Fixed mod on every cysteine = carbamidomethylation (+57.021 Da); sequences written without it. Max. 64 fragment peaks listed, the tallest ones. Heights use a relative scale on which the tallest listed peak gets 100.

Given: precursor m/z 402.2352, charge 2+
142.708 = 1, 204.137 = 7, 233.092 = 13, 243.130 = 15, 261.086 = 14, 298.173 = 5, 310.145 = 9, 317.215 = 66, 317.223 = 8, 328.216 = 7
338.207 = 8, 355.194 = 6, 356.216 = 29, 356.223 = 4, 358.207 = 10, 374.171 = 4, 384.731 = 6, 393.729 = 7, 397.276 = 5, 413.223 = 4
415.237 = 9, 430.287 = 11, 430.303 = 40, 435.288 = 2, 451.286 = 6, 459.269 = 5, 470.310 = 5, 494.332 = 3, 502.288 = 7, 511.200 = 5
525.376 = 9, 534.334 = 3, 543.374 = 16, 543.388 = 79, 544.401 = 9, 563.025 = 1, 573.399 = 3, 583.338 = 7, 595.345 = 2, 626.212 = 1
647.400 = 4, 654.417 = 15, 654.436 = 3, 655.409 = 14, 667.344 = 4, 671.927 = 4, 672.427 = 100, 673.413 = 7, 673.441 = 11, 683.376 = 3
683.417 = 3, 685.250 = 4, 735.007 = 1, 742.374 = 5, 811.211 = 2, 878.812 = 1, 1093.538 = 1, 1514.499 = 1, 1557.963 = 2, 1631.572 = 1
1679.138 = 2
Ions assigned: {"y2 +GK": 204.137, "y3 +L": 317.215, "y4 +I": 430.303, "y5 +L": 543.388, "y6 +E": 672.427, "b2 +ME": 261.086, "b3 +L": 374.171, "y6-18": 654.417, "y6-17": 655.409, "a2": 233.092, "precursor-17^2": 393.729, "internal ELI-18": 338.207, "internal ELI": 356.216}
Top candidate: MELILGK 0.99
Modified residues: none
Error: -8.0 ppm
Bonds covered: 5 of 6
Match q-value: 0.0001
Neutral mass: 802.456 Da
Order not shown by the fragments: G6-K7

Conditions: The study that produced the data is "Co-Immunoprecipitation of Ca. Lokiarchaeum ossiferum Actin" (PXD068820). Sample from Candidatus Lokiarchaeum ossiferum. Recorded for this sample: material: formaldehyde-crosslinked cell lysate; treatment: anti-Lokiactin antibody pull-down; extract: immunoprecipitation, on-bead digest. Digest: trypsin. Acquired on timsTOF HT.